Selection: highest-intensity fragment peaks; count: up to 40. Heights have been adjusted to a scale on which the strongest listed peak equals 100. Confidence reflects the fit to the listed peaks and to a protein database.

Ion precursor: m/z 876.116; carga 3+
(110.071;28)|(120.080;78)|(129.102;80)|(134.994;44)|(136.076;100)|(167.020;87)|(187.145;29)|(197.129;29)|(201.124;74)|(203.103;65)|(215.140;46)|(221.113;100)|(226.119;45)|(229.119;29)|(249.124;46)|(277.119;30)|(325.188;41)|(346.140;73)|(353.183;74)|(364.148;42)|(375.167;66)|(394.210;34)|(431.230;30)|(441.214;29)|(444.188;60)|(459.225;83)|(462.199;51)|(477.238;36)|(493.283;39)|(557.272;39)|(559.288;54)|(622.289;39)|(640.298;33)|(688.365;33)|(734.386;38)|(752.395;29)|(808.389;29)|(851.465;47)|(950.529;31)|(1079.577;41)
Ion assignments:
221.113	y2 +TT
277.119	b2 +EF
364.148	b3 +S
477.238	b4 +I
640.298	b5 +Y
808.389	b7 +PA
203.103	y2-H2O
346.140	b3-H2O
459.225	b4-H2O
622.289	b5-H2O
249.124	a2
325.188	int. PQV
375.167	int. PYN
394.210	int. PAPQ
462.199	int. PYNS
688.365	int. PYNSIL
120.080	immonium F
136.076	immonium Y
Suggested sequence: EFSIYPAPQVSTAVVEPYNSILTT (prob. 0.90)
Calculated monoisotopic mass: 2625.3214 Da
Bond coverage: 6 of 23
Neutral mass: 2625.326 Da

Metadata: Organisms in this study: Escherichia coli and Homo sapiens. Protease: none. Tandem mass spectra were obtained on Orbitrap Exploris 480 by means of HCD fragmentation.